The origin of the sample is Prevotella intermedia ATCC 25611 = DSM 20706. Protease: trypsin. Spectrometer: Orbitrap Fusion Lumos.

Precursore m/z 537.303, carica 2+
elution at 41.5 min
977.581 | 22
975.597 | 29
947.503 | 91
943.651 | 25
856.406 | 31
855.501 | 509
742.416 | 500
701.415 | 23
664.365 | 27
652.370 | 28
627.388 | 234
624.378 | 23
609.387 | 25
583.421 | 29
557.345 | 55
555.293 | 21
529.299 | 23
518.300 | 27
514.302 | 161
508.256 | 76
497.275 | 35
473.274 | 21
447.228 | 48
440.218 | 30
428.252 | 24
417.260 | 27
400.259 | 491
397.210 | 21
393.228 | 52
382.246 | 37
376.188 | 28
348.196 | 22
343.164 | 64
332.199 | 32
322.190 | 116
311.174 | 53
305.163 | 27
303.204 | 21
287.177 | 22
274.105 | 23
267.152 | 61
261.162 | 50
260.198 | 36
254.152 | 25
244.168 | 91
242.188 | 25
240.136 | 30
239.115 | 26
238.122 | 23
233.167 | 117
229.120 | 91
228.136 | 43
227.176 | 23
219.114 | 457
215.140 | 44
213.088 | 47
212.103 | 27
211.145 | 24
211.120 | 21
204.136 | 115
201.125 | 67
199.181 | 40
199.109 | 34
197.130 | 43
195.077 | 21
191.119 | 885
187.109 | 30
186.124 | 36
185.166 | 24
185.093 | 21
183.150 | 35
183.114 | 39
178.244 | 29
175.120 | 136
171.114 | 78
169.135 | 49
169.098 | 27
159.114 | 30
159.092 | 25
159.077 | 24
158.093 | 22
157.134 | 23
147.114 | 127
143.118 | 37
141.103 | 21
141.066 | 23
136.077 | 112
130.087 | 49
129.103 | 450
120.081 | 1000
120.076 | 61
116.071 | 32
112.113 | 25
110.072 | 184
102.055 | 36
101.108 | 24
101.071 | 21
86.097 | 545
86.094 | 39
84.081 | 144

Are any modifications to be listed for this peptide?
Modifications to report: none.

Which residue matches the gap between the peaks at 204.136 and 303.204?
The spacing comes out at 99.068. That corresponds to valine (V), residue mass 99.068.

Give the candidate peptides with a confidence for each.
AFLDINPVGK
Reliability: high
Alternative assignments: -

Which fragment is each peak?
84.081 Imm-K-NH3 | 86.097 Imm-L/I | 101.108 Imm-K | 120.081 Imm-F | 129.103 y1-H2O | 130.087 y1-NH3 | 147.114 y1 | 169.135 internal PV-CO | 186.124 y2-H2O | 187.109 y2-NH3 | 191.119 a2 | 197.130 internal PV | 201.125 internal LD-CO | 204.136 y2 | 212.103 internal NP | 219.114 b2 | 228.136 internal IN | 229.120 internal LD | 233.167 internal FL-CO | 254.152 internal PVG | 261.162 internal FL | 303.204 y3 | 311.174 internal NPV | 332.199 b3 | 343.164 internal DIN | 376.188 internal FLD | 382.246 y4-H2O | 400.259 y4 | 428.252 y8++ | 440.218 internal DINP | 447.228 b4 | 497.275 y5-NH3 | 514.302 y5 | 627.388 y6 | 742.416 y7 | 855.501 y8

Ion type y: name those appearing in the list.
y1, y2, y3, y4, y5, y6, y7 and y8.

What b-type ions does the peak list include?
b2, b3 and b4.